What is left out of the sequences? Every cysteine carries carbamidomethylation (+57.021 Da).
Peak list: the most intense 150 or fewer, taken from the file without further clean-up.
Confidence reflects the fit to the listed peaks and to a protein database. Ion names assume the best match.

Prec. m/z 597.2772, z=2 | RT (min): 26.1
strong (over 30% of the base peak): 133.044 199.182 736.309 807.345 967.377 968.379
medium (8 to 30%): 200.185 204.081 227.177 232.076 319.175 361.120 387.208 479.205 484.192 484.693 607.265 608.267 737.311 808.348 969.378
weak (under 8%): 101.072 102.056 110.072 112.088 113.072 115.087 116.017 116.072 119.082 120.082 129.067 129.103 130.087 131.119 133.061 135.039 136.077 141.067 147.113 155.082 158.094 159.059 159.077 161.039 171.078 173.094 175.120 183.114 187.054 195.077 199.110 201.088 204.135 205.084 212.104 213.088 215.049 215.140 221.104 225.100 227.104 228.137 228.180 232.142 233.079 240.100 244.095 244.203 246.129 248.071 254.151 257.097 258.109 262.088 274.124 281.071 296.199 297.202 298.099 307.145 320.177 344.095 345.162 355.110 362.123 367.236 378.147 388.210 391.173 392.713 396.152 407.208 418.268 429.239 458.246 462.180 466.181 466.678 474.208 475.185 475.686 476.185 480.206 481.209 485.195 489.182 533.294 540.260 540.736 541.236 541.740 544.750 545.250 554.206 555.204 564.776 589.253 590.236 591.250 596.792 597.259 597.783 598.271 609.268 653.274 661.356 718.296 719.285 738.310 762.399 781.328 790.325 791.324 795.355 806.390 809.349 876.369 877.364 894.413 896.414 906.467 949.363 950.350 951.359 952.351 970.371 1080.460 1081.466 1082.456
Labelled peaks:
175.120 y1
232.142 y2
319.175 y3
479.205 y4
607.265 y5
736.309 y6
807.345 y7
967.377 y8
484.192 y8²⁺
1080.460 y9
540.736 y9²⁺
227.177 b2
387.208 b3
458.246 b4
158.094 y1-NH3
462.180 y4-NH3
589.253 y5-H2O
590.236 y5-NH3
718.296 y6-H2O
719.285 y6-NH3
790.325 y7-NH3
949.363 y8-H2O
950.350 y8-NH3
475.185 y8-H2O²⁺
199.182 a2
173.094 internal-AQ[Deamidated]-CO
201.088 internal-AQ[Deamidated]
204.081 internal-CA-CO
232.076 internal-CA
246.129 internal-IC-CO
248.071 internal-CS
258.109 internal-Q[Deamidated]Q
274.124 internal-IC
345.162 internal-ICA
361.120 internal-CAQ[Deamidated]
474.208 internal-ICAQ[Deamidated]
489.182 internal-CAQ[Deamidated]Q
101.072 imm(Q)
112.088 imm(R-NH3)
133.044 imm(C(cam))
200.185 a2 iso1
205.084 internal-CA-CO iso1
228.180 b2 iso1
233.079 internal-CA iso1
320.177 y3 iso1
362.123 internal-CAQ[Deamidated] iso1
388.210 b3 iso1
475.686 y8-H2O²⁺ iso1
476.185 y8-H2O²⁺ iso2
480.206 y4 iso1
481.209 y4 iso2
484.693 y8²⁺ iso1
485.195 y8²⁺ iso2
541.236 y9²⁺ iso1
541.740 y9²⁺ iso2
608.267 y5 iso1
609.268 y5 iso2
737.311 y6 iso1
738.310 y6 iso2
791.324 y7-NH3 iso1
808.348 y7 iso1
809.349 y7 iso2
951.359 y8-NH3 iso1
968.379 y8 iso1
969.378 y8 iso2
1081.466 y9 iso1
Peptide: IICAQ[Deamidated]QCSGR (99%)
Formula: C46H80N16O17S2
Calculated mass: 1192.5329 Da
Intensity explained: 82%
Source protein: Epidermal growth factor receptor (EGFR, P00533)
Location: 213-222
Organism: Homo sapiens
Stretches of unproven order: none

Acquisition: The sample was prepared from Homo sapiens. Recorded for this sample: method: Q Exactive, LC-MS/MS. Digestion: trypsin. Which fragmentation method? HCD.